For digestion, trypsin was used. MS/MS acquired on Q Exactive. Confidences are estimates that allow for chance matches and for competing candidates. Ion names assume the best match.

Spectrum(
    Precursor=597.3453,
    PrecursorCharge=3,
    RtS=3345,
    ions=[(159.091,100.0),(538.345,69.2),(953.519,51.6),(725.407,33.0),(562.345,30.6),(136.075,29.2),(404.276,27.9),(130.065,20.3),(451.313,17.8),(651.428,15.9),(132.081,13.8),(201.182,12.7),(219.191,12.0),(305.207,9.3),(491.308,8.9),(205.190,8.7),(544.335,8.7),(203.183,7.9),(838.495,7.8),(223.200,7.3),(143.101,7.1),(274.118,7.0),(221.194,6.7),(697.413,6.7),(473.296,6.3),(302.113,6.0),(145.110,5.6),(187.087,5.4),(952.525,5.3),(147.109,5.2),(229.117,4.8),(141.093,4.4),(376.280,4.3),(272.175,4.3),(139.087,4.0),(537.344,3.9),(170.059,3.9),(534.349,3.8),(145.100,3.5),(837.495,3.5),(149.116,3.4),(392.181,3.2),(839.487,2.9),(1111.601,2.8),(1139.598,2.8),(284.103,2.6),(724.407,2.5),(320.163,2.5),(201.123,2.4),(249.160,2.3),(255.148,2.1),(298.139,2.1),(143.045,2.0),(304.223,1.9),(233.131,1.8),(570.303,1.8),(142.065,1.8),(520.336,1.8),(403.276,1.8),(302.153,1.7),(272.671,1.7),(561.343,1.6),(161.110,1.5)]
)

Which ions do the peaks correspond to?
Imm-Y 136.075, Imm-W 159.091, int IS 201.123, int ID 229.117, int DW-CO 274.118, int DW 302.113, whole tag 305.207, a1 376.280, b1 404.276, y1 451.313, b2-H2O 473.296, b2 491.308, y2-H2O 520.336, a3 534.349, y2 538.345, b3-H2O 544.335, b3 562.345, y3 651.428, a4 697.413, b4 725.407, y4 837.495, b5 838.495, y5 952.525, b6 953.519, a7 1111.601, b7 1139.598

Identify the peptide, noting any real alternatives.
{"[+304.2054]-VSAYIDWISK[+304.2054]": 0.99}

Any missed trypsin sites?
No missed cleavages.